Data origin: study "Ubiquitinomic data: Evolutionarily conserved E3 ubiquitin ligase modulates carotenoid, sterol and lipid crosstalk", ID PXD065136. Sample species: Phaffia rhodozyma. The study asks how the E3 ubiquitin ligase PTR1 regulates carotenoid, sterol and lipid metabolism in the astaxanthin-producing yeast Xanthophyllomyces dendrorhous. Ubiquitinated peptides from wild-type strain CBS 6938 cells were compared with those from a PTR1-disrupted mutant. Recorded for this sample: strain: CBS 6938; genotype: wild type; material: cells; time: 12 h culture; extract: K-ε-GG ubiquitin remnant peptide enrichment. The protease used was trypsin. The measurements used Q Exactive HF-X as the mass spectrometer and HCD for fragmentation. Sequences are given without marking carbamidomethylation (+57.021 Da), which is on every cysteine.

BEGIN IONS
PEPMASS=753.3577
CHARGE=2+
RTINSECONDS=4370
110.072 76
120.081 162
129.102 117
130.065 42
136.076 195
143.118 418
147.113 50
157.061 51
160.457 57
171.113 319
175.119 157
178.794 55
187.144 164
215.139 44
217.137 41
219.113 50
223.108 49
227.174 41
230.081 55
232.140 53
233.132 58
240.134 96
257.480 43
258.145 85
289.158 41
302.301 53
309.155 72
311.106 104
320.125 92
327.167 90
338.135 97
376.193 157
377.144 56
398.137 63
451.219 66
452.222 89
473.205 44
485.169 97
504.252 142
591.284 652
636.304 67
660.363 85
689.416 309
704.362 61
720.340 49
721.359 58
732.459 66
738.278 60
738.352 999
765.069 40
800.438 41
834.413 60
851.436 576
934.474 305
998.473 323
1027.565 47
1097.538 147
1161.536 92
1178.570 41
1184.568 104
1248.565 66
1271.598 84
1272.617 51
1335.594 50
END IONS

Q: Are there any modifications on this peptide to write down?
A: Yes, it carries oxidation on M6.

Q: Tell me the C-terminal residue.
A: That is arginine (R).

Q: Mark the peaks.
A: [(738.35, "y6"), (591.28, "y5"), (851.44, "y7"), (143.12, "a2"), (998.47, "y8"), (171.11, "b2"), (934.47, "y8-CH4SO"), (136.08, "Imm-Y"), (120.08, "Imm-F"), (175.12, "y1"), (376.19, "y3"), (1097.54, "y9-CH4SO"), (504.25, "y4"), (311.11, "YM[Oxidation] internal"), (1184.57, "y10-CH4SO"), (338.14, "SSY internal"), (485.17, "SSYM[Oxidation] internal"), (240.13, "b3-H2O"), (1161.54, "y9"), (320.13, "SSY-H2O internal"), (327.17, "b4-H2O"), (258.15, "b3"), (1271.60, "y11-CH4SO"), (1248.57, "y10"), (451.22, "LSSY internal"), (398.14, "SYM[Oxidation] internal"), (704.36, "b7-CH4SO"), (834.41, "y7-NH3"), (721.36, "parent-CH4SO++"), (1335.59, "y11"), (720.34, "y6-H2O"), (289.16, "y2")]

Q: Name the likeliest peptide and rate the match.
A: GLSSYM[Oxidation]IFSQSNR [secure, 99%]

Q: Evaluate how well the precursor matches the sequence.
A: Error +1.9 ppm vs. calculated m/z 753.3563.

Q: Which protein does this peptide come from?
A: HMG box-containing protein (A0A0F7SYF4), residues 41 to 53.

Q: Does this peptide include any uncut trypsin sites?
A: None.

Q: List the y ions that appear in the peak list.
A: y1, y2, y3, y4, y5, y6, y7, y8, y9, y10 and y11.